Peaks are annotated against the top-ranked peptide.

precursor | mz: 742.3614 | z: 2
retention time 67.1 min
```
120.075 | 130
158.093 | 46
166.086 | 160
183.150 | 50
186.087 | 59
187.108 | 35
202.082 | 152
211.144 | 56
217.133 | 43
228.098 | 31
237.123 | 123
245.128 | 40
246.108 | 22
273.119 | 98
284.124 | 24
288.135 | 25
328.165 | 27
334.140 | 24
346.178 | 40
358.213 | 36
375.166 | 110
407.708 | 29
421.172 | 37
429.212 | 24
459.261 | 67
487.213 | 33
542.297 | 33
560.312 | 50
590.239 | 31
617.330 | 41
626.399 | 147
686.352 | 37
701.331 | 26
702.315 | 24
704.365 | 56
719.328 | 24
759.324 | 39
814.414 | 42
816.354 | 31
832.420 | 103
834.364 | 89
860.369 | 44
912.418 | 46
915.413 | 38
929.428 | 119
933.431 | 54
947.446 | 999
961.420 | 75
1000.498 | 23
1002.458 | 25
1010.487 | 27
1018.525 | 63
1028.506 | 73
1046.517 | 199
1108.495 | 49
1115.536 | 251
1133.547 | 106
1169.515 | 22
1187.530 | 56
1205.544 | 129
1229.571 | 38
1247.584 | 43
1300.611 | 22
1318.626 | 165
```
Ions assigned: 166.086: y1, 237.123: y2, 211.144: b2, 358.213: b3, 459.261: b4, 560.312: b5, 617.330: b6, 704.365: b7, 832.420: b8, 947.446: b9, 1046.517: b10, 1133.547: b11, 1247.584: b12, 1318.626: b13, 334.140: y3-NH3, 421.172: y4-NH3, 1108.495: y11-H2O, 542.297: b5-H2O, 686.352: b7-H2O, 814.414: b8-H2O, 929.428: b9-H2O, 1028.506: b10-H2O, 1115.536: b11-H2O, 1229.571: b12-H2O, 1300.611: b13-H2O, 183.150: a2, 1018.525: a10, 158.093: NA-CO internal, 186.087: NA internal, 187.108: VS internal, 202.082: SN internal, 217.133: PF-CO internal, 228.098: TGS-H2O internal, 245.128: PF internal, 246.108: TGS internal, 273.119: GSQ internal, 328.165: PFT-H2O internal, 346.178: PFT internal
Assignment: LPFTTGSQDVSNAF
Match confidence: 95%
Mods: none
Chemical formula: C66H98N16O23
Theoretical neutral mass: 1482.6991 Da
Mass error: +6.2 ppm
Share of listed intensity explained: 73%
Backbone bonds with an ion: 12 of 13
Species: Homo sapiens
Precursor neutral mass: 1482.708 Da

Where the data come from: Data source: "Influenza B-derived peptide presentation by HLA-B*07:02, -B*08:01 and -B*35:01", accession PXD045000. Sample source (organism): Homo sapiens. Conditions of this sample: strain: C1R.B*35:01; material: B-lymphoblastoid cells; genotype: transfected with HLA-B*35:01; treatment: uninfected; extract: HLA class I peptides immunopurified with W6/32 antibody; fraction: pool 4. Undigested sample; no protease applied. Spectra were acquired on Q Exactive.